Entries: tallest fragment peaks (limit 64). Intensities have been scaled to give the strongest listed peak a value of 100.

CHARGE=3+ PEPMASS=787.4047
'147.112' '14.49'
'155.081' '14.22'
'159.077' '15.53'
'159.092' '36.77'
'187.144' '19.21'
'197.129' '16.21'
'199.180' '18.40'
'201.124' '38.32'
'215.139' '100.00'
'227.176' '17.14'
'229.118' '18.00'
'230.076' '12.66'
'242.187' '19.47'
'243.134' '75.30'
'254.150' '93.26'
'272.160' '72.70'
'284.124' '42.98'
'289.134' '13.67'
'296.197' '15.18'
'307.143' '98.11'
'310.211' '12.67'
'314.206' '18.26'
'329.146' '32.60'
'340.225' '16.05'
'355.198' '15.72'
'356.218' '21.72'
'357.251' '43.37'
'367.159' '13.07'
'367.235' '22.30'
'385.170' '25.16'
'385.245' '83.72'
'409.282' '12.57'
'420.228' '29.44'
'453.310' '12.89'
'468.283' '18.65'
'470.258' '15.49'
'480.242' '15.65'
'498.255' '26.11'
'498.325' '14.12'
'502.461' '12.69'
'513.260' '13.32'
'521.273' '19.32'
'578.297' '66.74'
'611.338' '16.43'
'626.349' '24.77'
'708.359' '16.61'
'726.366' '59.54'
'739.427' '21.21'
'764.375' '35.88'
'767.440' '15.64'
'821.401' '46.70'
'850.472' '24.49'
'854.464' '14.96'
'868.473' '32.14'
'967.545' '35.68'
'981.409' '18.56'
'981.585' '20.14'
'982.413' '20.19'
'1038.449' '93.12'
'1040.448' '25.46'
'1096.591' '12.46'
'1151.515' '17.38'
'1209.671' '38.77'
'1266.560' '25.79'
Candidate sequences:
#1 IELKPGETLLDIGC[Carbamidomethyl]GWGTLC[Carbamidomethyl]K: 99%
Modified residues: carbamidomethylation on C14 and carbamidomethylation on C20
Elemental formula: C104H170N26O32S2
Error: +0.3 ppm
Explained intensity: 63%
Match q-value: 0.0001
Protein: sphingolipid C(9)-methyltransferase (MMYC01_205964, A0A175W1N5)
Residues: 270-290
Species: Madurella mycetomatis
Neutral mass: 2359.192 Da
Residues the ladder does not order: I1-E2, K4-T8, G13-C14
Identified fragments: 215.139 [a(2)] | 307.143 [y(2)] | 254.150 [internal GTL-H2O] | 1038.449 [y(9)] | 243.134 [b(2)] | 272.160 [internal GTL] | 578.297 [y(5)] | 821.401 [y(7)] | 284.124 [internal PGE] | 1209.671 [b(11)] | 201.124 [internal LD-CO] | 159.092 [Imm-W] | 764.375 [y(6)] | 868.473 [b(8)] | 420.228 [y(3)] | 498.255 [internal PGETL] | 1266.560 [y(11)] | 385.170 [internal PGET] | 850.472 [b(8)-H2O] | 356.218 [b(3)] | 242.187 [internal LK] | 521.273 [y(4)] | 468.283 [internal ELKP] | 199.180 [internal LL-CO] | 229.118 [internal LD] | 227.176 [internal LL] | 611.338 [internal PGETLL] | 159.077 [internal GT] | 147.112 [y(1)] | 155.081 [internal PG] | 289.134 [y(2)-H2O]

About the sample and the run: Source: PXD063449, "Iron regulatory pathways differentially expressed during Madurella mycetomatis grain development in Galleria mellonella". Species of origin: Madurella mycetomatis. Sample conditions: strain: MM55; material: mycelia; treatment: iron limitation; time: 7 days; medium: iron-deplete yeast nitrogen base with glucose and glutamine, pH 6.5; extract: SDS lysate, FASP tryptic digest. Proteins were cut into peptides with trypsin. Instrument: Q Exactive, HCD.